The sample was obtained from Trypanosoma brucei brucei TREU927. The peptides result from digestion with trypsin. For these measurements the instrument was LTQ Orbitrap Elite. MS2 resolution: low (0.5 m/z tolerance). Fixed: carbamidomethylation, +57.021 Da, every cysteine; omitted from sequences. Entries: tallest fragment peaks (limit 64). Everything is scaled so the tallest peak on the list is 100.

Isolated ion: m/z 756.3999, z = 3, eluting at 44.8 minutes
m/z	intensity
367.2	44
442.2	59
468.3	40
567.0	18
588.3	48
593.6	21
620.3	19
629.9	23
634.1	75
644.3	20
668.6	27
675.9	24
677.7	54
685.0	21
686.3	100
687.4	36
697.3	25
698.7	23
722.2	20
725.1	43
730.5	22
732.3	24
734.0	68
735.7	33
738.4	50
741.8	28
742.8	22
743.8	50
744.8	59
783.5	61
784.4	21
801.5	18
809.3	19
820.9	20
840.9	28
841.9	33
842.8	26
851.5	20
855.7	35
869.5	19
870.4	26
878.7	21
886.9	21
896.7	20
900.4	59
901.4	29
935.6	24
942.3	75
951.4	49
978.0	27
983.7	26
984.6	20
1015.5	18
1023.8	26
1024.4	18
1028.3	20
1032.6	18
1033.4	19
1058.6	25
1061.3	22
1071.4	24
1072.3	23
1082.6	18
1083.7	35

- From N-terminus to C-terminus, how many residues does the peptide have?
  The peptide is 22 residues long.

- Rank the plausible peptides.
  RSSSGLPTIGQTVSLSEVTYGK
Reliability: near certain

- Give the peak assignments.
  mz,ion
686.3,b14++
783.5,y7
900.4,b18++
951.4,b19++
588.3,b6
367.2,y3
468.3,y4
741.8,y14++
983.7,y9
1061.3,b21++
685.0,y13++
593.6,b12++
784.4,y7 M+1
984.6,y9 M+1
896.7,y8
1032.6,b20++
1082.6,y10

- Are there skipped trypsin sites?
  1 left uncut: after R1.

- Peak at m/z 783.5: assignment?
  m/z 783.5 = y7; the last 7 residues (SEVTYGK), charge 1+.

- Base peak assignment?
  The annotation at m/z 686.3 is b14++, which stands for the first 14 residues (RSSSGLPTIGQTVS), charge 2+.

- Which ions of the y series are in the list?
  y3, y4, y7, y8, y9, y10, y13 and y14.